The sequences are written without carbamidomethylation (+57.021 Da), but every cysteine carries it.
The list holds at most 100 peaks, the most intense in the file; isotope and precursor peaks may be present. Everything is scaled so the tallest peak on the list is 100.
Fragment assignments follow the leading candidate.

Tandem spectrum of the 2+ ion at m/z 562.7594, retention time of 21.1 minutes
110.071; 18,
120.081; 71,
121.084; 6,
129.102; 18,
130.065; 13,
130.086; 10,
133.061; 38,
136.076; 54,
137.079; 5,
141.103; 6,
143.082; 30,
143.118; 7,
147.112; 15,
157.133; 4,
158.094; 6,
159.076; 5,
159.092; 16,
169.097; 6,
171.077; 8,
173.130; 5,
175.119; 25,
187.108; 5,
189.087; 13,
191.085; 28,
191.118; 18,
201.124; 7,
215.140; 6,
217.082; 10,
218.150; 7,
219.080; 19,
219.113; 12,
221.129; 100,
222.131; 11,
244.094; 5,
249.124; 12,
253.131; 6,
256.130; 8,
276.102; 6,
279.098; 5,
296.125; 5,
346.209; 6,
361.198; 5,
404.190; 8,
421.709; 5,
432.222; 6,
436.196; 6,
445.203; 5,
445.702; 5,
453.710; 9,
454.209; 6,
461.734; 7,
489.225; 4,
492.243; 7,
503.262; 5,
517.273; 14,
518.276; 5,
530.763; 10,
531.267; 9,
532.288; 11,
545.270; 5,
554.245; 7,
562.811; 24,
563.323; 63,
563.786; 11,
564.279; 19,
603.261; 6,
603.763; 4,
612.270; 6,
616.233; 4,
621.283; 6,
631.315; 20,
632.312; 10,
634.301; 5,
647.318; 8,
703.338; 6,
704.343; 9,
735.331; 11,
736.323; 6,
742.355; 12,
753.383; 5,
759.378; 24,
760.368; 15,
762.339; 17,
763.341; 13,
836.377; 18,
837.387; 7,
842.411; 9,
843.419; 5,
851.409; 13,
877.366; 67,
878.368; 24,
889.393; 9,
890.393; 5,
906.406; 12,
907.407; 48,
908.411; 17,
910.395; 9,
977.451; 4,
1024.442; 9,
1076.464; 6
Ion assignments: 175.119 y1 +R; 404.190 y3 +ND; 517.273 y4 +L; 631.315 y5 +N; 759.378 y6 +Q; 906.406 y7 +M[+15.9949]; 453.710 y7^2+; 977.451 y8 +A; 489.225 y8^2+; 219.113 b2 +FA; 158.094 y1-17; 742.355 y6-17; 842.411 y7-64; 889.393 y7-17; 421.709 y7-64^2+; 445.203 y7-17^2+; 191.118 a2; 530.763 parent-64^2+; 554.245 parent-17^2+; 120.081 Imm-F; 121.084 Imm-F isotope; 445.702 y7-17^2+ isotope; 454.209 y7^2+ isotope; 518.276 y4 isotope; 531.267 parent-64^2+ isotope; 632.312 y5 isotope; 843.419 y7-64 isotope; 890.393 y7-17 isotope
Ranked matches: {"FAM[+15.9949]QNLNDR": 0.99}
Modified residues: oxidation on M3 | Molecular formula: C46H73N15O16S | Calculated monoisotopic mass: 1123.5080 Da | Cleavages seen: 7 of 8 | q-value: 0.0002 | Neutral mass: 1123.504 Da | Order not shown by the fragments: N7-D8
Probably mixed in: TFDDDWQAK, charge 2, m/z 563.25; its peaks: 147.112 y1; 218.150 y2; 249.124 b2; 346.209 y3; 532.288 y4; 647.318 y5; 762.339 y6; 877.366 y7; 1024.442 y8

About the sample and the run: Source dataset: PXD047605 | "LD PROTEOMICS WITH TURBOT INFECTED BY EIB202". In terms of species, the sample is from Scophthalmus maximus. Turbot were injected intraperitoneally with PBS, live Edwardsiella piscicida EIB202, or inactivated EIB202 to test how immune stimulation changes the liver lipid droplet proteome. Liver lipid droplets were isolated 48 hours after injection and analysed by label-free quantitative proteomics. The sample: material: liver lipid droplets; time: 48 hours post-injection; treatment: PBS injection (control). The sample was digested using trypsin. Instrument: Q Exactive HF; fragmentation: HCD.